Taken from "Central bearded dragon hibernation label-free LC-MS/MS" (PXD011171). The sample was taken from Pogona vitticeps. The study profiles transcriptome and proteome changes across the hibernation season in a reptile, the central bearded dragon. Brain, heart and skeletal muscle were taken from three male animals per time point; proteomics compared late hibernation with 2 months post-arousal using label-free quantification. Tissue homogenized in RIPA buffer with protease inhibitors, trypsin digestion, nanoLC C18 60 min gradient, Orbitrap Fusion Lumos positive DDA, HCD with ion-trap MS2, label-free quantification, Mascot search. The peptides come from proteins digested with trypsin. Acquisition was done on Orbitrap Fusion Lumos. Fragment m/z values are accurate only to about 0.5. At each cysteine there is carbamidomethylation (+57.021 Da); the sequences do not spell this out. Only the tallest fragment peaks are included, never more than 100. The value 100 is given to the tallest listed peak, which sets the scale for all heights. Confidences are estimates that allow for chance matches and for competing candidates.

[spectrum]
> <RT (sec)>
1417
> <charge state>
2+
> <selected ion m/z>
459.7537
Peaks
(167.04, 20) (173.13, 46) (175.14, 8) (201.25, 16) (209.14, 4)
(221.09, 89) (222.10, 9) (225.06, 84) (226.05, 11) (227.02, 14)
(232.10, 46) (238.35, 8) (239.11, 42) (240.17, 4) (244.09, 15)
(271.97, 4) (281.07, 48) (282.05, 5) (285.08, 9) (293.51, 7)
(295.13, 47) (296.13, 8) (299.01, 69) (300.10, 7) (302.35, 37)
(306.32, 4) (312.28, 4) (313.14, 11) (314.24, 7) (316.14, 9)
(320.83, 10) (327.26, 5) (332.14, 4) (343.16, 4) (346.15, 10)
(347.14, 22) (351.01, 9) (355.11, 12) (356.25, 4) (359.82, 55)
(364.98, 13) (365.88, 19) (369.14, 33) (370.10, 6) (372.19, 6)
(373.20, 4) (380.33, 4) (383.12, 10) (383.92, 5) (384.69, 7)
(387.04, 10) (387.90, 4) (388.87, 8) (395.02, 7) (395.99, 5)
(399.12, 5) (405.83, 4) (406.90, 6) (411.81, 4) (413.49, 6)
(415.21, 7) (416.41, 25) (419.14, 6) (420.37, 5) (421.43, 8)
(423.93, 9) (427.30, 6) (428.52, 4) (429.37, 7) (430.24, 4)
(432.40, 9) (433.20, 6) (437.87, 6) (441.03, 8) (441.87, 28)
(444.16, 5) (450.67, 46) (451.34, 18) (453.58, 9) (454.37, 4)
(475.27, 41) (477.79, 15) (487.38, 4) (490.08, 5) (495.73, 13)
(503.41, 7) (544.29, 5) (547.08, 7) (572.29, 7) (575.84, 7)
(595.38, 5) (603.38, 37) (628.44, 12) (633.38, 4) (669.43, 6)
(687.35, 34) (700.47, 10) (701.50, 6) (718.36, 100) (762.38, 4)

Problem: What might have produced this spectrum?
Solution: SLDKKDGR
Chance of being right: 99%
Alternatives: none close

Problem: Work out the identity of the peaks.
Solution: 175.14 [y1+]; 232.10 [y2+]; 347.14 [y3+]; 475.27 [y4+]; 603.38 [y5+]; 302.35 [y5++]; 718.36 [y6+]; 359.82 [y6++]; 416.41 [y7++]; 201.25 [b2+]; 316.14 [b3+]; 444.16 [b4+]; 572.29 [b5+]; 687.35 [b6+]; 427.30 [b4-NH3+]; 669.43 [b6-H2O+]; 173.13 [a2+]; 450.67 [p-H2O++]

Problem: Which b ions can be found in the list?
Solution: b2, b3, b4, b5 and b6.

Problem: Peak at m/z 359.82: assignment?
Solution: m/z 359.82: y6++, the last 6 residues (DKKDGR), charge 2+.